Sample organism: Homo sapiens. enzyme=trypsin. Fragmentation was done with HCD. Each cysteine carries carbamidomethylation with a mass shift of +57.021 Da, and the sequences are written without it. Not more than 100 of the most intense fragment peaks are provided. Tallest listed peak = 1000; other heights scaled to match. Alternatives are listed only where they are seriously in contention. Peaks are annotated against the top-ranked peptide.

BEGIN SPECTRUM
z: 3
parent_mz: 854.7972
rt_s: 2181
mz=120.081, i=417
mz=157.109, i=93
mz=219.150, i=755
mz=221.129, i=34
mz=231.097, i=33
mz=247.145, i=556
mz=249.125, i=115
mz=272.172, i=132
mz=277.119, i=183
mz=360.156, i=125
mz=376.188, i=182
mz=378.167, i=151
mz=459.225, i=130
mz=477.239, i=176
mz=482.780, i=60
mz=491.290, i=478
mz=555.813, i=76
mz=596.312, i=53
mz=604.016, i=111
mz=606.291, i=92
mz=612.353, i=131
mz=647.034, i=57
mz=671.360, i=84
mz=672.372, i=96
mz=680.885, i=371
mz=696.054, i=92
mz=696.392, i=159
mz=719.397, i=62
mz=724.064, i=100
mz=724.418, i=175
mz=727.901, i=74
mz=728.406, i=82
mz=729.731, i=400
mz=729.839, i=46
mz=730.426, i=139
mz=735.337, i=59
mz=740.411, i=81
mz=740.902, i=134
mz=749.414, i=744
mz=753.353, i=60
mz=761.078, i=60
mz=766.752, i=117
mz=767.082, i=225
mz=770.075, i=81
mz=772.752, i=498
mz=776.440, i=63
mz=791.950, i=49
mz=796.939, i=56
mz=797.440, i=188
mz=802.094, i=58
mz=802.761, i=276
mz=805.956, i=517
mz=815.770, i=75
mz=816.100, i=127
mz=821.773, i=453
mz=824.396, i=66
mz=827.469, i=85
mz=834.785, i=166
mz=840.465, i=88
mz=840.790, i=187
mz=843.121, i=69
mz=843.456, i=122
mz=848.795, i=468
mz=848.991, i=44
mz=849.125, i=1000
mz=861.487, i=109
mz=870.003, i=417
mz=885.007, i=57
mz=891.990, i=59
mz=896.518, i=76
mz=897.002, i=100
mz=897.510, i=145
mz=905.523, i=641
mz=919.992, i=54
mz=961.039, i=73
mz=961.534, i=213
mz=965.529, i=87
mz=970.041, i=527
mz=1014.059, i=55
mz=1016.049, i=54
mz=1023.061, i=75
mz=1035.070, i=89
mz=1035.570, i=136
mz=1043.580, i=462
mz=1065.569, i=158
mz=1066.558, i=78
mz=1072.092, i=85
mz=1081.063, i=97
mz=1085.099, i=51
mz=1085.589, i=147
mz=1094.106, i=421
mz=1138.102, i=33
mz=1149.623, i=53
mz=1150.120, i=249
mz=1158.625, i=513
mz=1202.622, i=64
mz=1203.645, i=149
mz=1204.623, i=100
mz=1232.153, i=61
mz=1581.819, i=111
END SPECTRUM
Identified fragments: {"849.125": "parent-NH3+++", "219.150": "a2", "749.414": "y12++", "905.523": "y15++", "247.145": "b2", "970.041": "y16++", "805.956": "y13++", "1158.625": "y19++", "772.752": "y19+++", "491.290": "y8++", "848.795": "parent-H2O+++", "1043.580": "y17++", "821.773": "y20+++", "1094.106": "y18++", "120.081": "immonium F", "870.003": "y14++", "680.885": "y11++", "1150.120": "y19-NH3++", "961.534": "y16-NH3++", "797.440": "y13-NH3++", "277.119": "FE internal", "376.188": "b3", "477.239": "b4", "724.418": "y6", "1065.569": "b9", "378.167": "FET internal", "1085.589": "y18-NH3++", "897.510": "y15-NH3++ 13C", "1035.570": "y17-NH3++ 13C", "740.902": "y12-NH3++", "272.172": "y2", "612.353": "y10++", "459.225": "b4-H2O", "360.156": "FET-H2O internal", "249.125": "TF internal", "1581.819": "b13", "861.487": "y14-NH3++", "897.002": "y15-NH3++", "672.372": "y11-NH3++", "157.109": "y1-H2O", "606.291": "b5-H2O", "1035.070": "y17-NH3++", "740.411": "y12-H2O++", "555.813": "y9++", "896.518": "y15-H2O++", "961.039": "y16-H2O++", "824.396": "b7", "1202.622": "b10", "1232.153": "y20++", "482.780": "y8-NH3++", "753.353": "b6", "735.337": "b6-H2O", "796.939": "y13-H2O++", "919.992": "b15++", "1149.623": "y19-H2O++", "1085.099": "y18-H2O++", "221.129": "TF-CO internal", "231.097": "ET internal"}
Leading candidate: VFETFEAKIHHLETRPAQRPR
Match confidence: 0.99
Modified residues: none
Chemical formula: C115H180N36O31
Theoretical neutral mass: 2561.3615 Da
Mass error: +3.2 ppm
Intensity explained: 76%